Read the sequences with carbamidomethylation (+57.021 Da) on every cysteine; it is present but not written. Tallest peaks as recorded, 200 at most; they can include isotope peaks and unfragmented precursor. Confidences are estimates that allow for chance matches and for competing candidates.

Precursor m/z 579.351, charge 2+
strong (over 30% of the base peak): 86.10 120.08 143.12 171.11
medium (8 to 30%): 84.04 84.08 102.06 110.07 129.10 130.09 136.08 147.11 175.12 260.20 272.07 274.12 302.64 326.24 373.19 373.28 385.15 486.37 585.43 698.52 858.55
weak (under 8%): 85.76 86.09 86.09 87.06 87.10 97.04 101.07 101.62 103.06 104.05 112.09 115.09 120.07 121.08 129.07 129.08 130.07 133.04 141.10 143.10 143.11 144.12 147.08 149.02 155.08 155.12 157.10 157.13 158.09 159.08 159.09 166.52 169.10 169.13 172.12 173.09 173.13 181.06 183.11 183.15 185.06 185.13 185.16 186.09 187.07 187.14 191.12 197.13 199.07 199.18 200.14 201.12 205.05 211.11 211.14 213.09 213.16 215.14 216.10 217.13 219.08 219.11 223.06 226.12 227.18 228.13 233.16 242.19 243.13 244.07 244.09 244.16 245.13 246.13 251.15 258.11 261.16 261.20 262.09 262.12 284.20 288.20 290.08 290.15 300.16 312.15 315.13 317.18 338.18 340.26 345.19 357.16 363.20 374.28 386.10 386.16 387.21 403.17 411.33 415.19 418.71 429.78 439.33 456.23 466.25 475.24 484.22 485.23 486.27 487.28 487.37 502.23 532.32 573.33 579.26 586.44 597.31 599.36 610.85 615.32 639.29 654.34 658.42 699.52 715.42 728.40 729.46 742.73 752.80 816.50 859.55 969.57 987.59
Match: GLECLVLILK 99%
Modifications: only the fixed ones | Intensity explained: 63% | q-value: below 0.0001 | Organism: Echinococcus multilocularis | Observed mass: 1156.687 Da | Stretches of unproven order: G1-L2
Peak assignments: Imm-L/I 86.10, a2 143.12, b2 171.11, y1-H2O 129.10, y1 147.11, y2 260.20, y4 486.37, Imm-E 102.06, Imm-K-NH3 84.08, y5 585.43, internal-LEC-H2O 385.15, Imm-E-H2O 84.04, internal-LVL 326.24, internal-CLV 373.19, y6 698.52, y1-NH3 130.09, y7 858.55, internal-EC-H2O 272.07, y3 373.28, internal-CL 274.12, internal-CLVL 486.27, internal-LV 213.16, internal-LV-CO 185.16, internal-LI 227.18, internal-LI-CO 199.18, internal-EC 290.08, internal-ECLV 502.23, internal-LE-CO 215.14, Imm-C(cam) 133.04, y8 987.59, y2-H2O 242.19, internal-CL-CO 246.13, internal-LEC 403.17, a2 M+1 144.12, Imm-L/I M+1 87.10, y4 M+1 487.37, b3 300.16, internal-LEC-H2O M+1 386.16, y6 M+1 699.52, internal-LVLI 439.33, internal-CLVL M+1 487.28, y5 M+1 586.44, y7^2+ 429.78, y7 M+1 859.55, y3 M+1 374.28, internal-LE 243.13, b2 M+1 172.12, y2 M+1 261.20, internal-EC-CO 262.09

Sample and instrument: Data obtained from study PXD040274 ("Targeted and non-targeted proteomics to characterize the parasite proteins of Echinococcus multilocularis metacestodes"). Origin (species): Echinococcus multilocularis. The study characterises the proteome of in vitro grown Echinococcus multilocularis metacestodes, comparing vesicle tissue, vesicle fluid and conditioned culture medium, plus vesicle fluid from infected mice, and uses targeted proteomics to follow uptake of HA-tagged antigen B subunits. Sample conditions: material: metacestode vesicle tissue; method: nanoLC C18, Q Exactive, data-dependent label-free. The proteins underwent trypsin digestion. Fragmentation: HCD.